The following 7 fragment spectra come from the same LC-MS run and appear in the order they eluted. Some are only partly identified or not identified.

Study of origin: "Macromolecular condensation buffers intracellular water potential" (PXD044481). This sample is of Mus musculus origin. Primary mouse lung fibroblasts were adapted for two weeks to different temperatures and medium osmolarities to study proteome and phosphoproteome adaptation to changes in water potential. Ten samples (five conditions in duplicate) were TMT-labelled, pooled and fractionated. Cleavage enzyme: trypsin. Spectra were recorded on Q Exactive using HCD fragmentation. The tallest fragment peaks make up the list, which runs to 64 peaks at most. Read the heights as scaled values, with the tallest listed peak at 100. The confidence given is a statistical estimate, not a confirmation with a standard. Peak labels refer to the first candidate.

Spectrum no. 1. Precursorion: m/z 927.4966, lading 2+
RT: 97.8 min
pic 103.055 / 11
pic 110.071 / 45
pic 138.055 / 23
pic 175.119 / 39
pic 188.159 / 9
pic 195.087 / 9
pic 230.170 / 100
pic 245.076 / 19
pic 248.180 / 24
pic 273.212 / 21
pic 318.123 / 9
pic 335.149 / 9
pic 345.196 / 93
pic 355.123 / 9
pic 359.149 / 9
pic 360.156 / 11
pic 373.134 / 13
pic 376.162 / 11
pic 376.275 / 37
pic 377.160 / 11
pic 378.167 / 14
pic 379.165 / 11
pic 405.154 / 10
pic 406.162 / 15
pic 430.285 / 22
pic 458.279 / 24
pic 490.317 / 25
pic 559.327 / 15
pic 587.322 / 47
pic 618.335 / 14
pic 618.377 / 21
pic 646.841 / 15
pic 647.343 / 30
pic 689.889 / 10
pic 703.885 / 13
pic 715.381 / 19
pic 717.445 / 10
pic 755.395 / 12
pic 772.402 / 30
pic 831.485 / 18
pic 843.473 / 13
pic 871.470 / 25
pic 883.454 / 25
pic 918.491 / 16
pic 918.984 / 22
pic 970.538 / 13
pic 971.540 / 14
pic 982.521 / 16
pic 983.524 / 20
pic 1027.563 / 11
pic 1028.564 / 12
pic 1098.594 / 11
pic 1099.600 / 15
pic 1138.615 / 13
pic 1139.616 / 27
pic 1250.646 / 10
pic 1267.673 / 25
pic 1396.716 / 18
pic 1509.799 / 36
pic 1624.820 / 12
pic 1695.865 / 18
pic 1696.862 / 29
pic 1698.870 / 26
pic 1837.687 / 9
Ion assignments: 175.119 [y1], 335.149 [y2], 618.335 [y5], 755.395 [y6], 883.454 [y8], 982.521 [y9], 1138.615 [y11], 345.196 [b1], 458.279 [b2], 587.322 [b3], 715.381 [b4], 772.402 [b5], 871.470 [b6], 970.538 [b7], 1027.563 [b8], 1098.594 [b9], 646.841 [b11++], 318.123 [y2-NH3], 430.285 [a2], 559.327 [a3], 843.473 [a6], 918.491 [p-NH3++], 110.071 [H immonium], 230.170 [intact tag], 647.343 [b11++ isotope], 971.540 [b7 isotope], 983.524 [y9 isotope], 1028.564 [b8 isotope], 1099.600 [b9 isotope], 1139.616 [y11 isotope]
What it could be:
* [+229.1629]-DLEQGVVGAHGLLC[+57.0215]R isolated at M+1 [0.99]
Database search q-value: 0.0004
From protein: Glyoxylate reductase/hydroxypyruvate reductase (Grhpr, Q91Z53)

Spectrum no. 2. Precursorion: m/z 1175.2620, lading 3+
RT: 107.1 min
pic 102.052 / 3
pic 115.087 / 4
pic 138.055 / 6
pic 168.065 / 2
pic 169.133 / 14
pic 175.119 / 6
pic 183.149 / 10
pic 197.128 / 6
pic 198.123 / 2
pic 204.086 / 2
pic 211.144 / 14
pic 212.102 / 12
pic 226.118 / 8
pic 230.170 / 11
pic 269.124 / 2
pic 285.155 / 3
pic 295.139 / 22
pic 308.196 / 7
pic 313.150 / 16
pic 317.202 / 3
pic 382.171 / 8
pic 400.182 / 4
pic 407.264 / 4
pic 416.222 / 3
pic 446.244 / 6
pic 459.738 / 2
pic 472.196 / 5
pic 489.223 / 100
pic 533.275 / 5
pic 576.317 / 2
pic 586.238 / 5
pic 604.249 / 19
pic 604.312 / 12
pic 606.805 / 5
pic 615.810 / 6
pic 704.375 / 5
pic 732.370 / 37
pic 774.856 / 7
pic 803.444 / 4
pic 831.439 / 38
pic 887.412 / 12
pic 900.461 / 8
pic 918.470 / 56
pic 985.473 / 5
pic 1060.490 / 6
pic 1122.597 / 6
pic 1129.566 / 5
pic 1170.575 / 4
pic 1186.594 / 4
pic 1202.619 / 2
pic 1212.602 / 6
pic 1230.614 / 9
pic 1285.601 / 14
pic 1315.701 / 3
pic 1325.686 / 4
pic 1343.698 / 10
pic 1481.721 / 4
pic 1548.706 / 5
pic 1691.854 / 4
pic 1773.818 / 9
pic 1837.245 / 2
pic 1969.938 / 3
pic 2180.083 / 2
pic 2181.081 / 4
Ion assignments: 175.119 [y1], 489.223 [y4], 604.249 [y5], 1548.706 [y11], 774.856 [y11++], 1773.818 [y13], 887.412 [y13++], 1969.938 [y15], 985.473 [y15++], 2180.083 [y17], 317.202 [b1], 446.244 [b2], 533.275 [b3], 604.312 [b4], 732.370 [b5], 831.439 [b6], 918.470 [b7], 1129.566 [b9], 1230.614 [b10], 1343.698 [b11], 472.196 [y4-NH3], 900.461 [b7-H2O], 1212.602 [b10-H2O], 1325.686 [b11-H2O], 576.317 [a4], 704.375 [a5], 803.444 [a6], 1202.619 [a10], 1315.701 [a11], 169.133 [int. PV-CO], 183.149 [int. IP-CO], 197.128 [int. PV], 198.123 [int. PQ-CO], 211.144 [int. IP], 212.102 [int. PN], 226.118 [int. PQ], 295.139 [int. PNT-H2O], 308.196 [int. PLP], 313.150 [int. PNT], 400.182 [int. SPNT], 407.264 [int. PLPV], 230.170 [intact tag], 2181.081 [y17 isotope]
What it could be:
* [+229.1629]-SESAQVSPNTIPLPVPQPNTC[+57.0215]K[+229.1629]DN[+0.9840]GPC[+57.0215]R isolated at M+1 [0.90]
From protein: Fibulin-2 (Fbln2, P37889)

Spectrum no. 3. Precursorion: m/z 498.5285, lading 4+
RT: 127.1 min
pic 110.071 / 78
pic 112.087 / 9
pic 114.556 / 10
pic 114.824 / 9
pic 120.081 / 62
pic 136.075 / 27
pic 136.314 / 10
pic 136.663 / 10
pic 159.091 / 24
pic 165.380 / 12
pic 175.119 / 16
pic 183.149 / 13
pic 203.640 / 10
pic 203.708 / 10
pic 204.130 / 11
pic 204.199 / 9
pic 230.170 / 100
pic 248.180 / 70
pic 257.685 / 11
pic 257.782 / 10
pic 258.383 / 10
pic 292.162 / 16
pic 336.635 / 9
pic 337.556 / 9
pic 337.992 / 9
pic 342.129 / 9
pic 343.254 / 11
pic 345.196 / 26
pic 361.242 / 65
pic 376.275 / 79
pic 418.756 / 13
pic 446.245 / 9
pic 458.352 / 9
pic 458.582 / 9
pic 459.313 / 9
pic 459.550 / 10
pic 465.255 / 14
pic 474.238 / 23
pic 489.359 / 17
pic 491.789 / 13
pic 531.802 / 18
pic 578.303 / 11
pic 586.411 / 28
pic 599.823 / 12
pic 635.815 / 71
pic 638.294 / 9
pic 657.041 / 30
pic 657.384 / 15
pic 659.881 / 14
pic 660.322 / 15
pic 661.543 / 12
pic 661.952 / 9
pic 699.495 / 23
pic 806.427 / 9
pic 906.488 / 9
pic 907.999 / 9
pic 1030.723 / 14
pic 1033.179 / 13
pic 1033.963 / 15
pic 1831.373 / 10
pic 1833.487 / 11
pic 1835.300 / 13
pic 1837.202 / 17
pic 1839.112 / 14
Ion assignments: 376.275 [y1], 489.359 [y2], 586.411 [y3], 699.495 [y4], 418.756 [y5++], 531.802 [y7++], 345.196 [b1], 474.238 [b2], 660.322 [b3], 465.255 [b5++], 578.303 [b7++], 657.384 [y9-H2O++], 638.294 [b8-NH3++], 446.245 [a2], 112.087 [R-NH3 immonium], 159.091 [W immonium], 230.170 [intact tag]
What it could be:
* [+229.1629]-DEWLRPEDLPIK[+229.1629] and a sodium ion in place of a proton (+21.982 Da), position not fixed by the fragments [0.90]
From protein: Serine--tRNA ligase, cytoplasmic (Sars1, P26638)

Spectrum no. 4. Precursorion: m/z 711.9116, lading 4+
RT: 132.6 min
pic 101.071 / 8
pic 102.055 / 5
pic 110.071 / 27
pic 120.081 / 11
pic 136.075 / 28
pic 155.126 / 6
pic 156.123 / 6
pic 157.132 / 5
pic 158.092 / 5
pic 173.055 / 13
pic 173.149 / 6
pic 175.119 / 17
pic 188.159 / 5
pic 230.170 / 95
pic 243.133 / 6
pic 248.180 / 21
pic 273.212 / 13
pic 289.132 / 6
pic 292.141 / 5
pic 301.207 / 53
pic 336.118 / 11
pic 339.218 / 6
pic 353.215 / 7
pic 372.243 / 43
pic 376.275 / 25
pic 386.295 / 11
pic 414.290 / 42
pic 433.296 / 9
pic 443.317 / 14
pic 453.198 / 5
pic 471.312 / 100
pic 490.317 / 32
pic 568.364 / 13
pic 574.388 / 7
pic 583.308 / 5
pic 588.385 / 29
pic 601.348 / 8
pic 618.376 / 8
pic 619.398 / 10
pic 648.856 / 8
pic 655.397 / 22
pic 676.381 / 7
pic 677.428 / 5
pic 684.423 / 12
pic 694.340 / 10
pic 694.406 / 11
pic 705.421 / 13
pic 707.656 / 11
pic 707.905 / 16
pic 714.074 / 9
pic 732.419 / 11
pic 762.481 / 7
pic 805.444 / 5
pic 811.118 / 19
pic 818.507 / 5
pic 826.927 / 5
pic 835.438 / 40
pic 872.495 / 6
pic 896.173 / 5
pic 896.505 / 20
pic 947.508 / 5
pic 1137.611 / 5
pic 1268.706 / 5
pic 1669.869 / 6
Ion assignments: 376.275 [y1], 433.296 [y2], 490.317 [y3], 618.376 [y4], 732.419 [y5], 947.508 [y7], 1669.869 [y13], 835.438 [y13++], 676.381 [y14+++], 714.074 [y15+++], 811.118 [y18+++], 301.207 [b1], 414.290 [b2], 568.364 [b4], 705.421 [b5], 353.215 [b5++], 818.507 [b6], 588.385 [b7++], 601.348 [y4-NH3], 826.927 [y13-NH3++], 273.212 [a1], 386.295 [a2], 677.428 [a5], 707.656 [p-NH3++++], 292.141 [int. PGH], 762.481 [int. PGHLK[+229.1629]], 101.071 [Q immonium], 110.071 [H immonium], 120.081 [F immonium], 230.170 [intact tag], 707.905 [p-NH3++++ isotope]
What it could be:
* [+229.1629]-ALPGHLK[+229.1629]PFETLLSQNQGGK[+229.1629] with a sodium ion in place of a proton (+21.982 Da) (unlocalised) [0.90]

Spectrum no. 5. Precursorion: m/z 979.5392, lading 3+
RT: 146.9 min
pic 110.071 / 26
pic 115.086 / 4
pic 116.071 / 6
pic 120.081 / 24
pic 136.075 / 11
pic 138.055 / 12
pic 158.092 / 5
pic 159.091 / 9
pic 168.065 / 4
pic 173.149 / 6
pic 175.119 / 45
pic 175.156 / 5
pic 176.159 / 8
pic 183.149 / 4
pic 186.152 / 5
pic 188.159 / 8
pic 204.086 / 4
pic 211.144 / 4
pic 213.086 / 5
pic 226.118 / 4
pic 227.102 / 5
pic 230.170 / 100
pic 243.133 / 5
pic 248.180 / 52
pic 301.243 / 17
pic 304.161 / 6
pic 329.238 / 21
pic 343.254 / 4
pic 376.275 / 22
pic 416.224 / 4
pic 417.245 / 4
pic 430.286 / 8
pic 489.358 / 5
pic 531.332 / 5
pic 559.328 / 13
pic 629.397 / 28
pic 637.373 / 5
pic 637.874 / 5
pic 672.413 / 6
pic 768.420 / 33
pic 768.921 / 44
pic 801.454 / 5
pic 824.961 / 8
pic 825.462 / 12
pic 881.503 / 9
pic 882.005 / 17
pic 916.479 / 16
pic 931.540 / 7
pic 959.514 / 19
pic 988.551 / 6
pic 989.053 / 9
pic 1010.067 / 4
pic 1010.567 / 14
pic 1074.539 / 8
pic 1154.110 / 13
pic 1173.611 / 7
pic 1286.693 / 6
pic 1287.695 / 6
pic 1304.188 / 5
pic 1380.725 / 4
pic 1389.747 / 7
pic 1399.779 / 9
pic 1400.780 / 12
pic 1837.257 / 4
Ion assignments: 175.119 [y1], 304.161 [y2], 417.245 [y3], 629.397 [y5], 959.514 [y8], 1074.539 [y9], 1173.611 [y10], 1286.693 [y11], 1399.779 [y12], 1010.067 [y15++], 329.238 [b1], 430.286 [b2], 559.328 [b3], 672.413 [b4], 801.454 [b5], 916.479 [b6], 637.373 [b7++], 768.420 [b9++], 824.961 [b10++], 881.503 [b11++], 988.551 [b13++], 158.092 [y1-NH3], 301.243 [a1], 531.332 [a3], 243.133 [int. EL], 120.081 [F immonium], 230.170 [intact tag], 637.874 [b7++ isotope], 768.921 [b9++ isotope], 825.462 [b10++ isotope], 882.005 [b11++ isotope], 989.053 [b13++ isotope], 1010.567 [y15++ isotope], 1287.695 [y11 isotope], 1400.780 [y12 isotope]
What it could be:
* [+229.1629]-VTELEDK[+229.1629]FDLLVDTNDVILER isolated at M+2 [0.99]
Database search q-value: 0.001
From protein: Exosome complex component 10 (Exosc10, P56960)

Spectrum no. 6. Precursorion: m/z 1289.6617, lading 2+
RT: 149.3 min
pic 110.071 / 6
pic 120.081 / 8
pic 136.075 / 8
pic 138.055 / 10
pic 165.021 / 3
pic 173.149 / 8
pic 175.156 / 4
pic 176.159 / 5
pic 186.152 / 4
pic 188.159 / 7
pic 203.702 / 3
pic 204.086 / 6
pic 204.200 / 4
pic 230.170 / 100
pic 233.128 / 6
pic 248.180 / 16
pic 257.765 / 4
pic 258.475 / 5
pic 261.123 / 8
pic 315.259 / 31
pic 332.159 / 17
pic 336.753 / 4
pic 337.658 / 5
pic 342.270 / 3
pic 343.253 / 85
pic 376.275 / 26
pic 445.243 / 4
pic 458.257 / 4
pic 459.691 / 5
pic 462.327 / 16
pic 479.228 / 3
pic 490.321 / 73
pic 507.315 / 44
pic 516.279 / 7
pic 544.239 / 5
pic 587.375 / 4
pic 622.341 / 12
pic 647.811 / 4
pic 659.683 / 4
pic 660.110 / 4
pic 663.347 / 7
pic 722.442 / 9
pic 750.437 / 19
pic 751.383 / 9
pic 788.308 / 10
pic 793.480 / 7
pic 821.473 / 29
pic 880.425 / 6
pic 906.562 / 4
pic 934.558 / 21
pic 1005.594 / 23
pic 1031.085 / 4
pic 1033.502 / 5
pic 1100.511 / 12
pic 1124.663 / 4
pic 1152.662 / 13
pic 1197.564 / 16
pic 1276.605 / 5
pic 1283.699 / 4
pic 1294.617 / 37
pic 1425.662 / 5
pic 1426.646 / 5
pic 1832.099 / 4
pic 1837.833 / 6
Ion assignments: 376.275 [y1], 507.315 [y2], 622.341 [y3], 751.383 [y4], 880.425 [y5], 1100.511 [y7], 1197.564 [y8], 1294.617 [y9], 647.811 [y9++], 1425.662 [y10], 343.253 [b1], 490.321 [b2], 587.375 [b3], 750.437 [b4], 821.473 [b5], 934.558 [b6], 1005.594 [b7], 1152.662 [b8], 1283.699 [b9], 1276.605 [y9-H2O], 315.259 [a1], 462.327 [a2], 722.442 [a4], 793.480 [a5], 906.562 [a6], 1124.663 [a8], 233.128 [int. PY-CO], 261.123 [int. PY], 332.159 [int. PYA], 445.243 [int. PYAL], 479.228 [int. FPYA], 516.279 [int. PYALA], 544.239 [int. PPGYE], 663.347 [int. PYALAF], 120.081 [F immonium], 136.075 [Y immonium], 230.170 [intact tag]
What it could be:
* [+229.1629]-LFPYALAFMPPGYEEDMK[+229.1629] isolated at M+1 [0.99]
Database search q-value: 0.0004
From protein: N-alpha-acetyltransferase 15, NatA auxiliary subunit (Naa15, Q80UM3)

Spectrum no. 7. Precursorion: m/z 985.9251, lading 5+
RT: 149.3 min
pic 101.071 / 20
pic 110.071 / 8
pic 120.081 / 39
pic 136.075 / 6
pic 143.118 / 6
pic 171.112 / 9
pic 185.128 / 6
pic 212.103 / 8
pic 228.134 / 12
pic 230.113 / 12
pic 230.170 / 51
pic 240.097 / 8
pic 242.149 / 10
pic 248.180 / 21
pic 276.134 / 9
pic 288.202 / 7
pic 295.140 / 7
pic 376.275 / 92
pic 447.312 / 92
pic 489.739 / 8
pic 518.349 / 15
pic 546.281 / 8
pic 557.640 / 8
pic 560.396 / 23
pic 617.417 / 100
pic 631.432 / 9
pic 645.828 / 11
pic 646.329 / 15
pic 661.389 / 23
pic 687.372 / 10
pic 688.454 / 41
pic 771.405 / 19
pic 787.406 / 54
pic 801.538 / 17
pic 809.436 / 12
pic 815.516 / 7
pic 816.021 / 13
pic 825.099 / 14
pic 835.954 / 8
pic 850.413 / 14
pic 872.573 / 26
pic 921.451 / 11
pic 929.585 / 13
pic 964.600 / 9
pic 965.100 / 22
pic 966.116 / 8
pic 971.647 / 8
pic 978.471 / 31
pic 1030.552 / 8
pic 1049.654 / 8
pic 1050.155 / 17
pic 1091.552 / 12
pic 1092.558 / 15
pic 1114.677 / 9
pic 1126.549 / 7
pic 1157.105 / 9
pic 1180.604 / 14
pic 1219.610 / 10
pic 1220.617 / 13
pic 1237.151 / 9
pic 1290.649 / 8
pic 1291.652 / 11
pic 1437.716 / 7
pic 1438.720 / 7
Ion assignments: 376.275 [y1], 447.312 [y2], 560.396 [y3], 617.417 [y4], 688.454 [y5], 801.538 [y6], 872.573 [y7], 971.647 [y8], 661.389 [b8++], 835.954 [b11++], 557.640 [b11+++], 1030.552 [b14++], 687.372 [b14+++], 1180.604 [b17++], 787.406 [b17+++], 1237.151 [b18++], 825.099 [b18+++], 143.118 [int. VA-CO], 171.112 [int. VA], 185.128 [int. AL], 212.103 [int. TQ-H2O], 228.134 [int. QV], 230.113 [int. TQ], 242.149 [int. IQ], 101.071 [Q immonium], 110.071 [H immonium], 120.081 [F immonium], 136.075 [Y immonium], 230.170 [intact tag]
What it could be:
* [+229.1629]-AIQAYGMK[+229.1629]PHDIFEANDLFENGNM[+15.9949]TQVQTTLVALAGLAK[+229.1629] isolated at M+2 [0.65]
* [+229.1629]-AIQAYGMK[+229.1629]PHDIFEANDLFEN[+0.9840]GNM[+15.9949]TQVQTTLVALAGLAK[+229.1629] isolated at M+1 [0.20]
A deamidated peptide is hard to tell from a heavier isotope of the unmodified one.
From protein: Calponin-3 (Cnn3, Q9DAW9)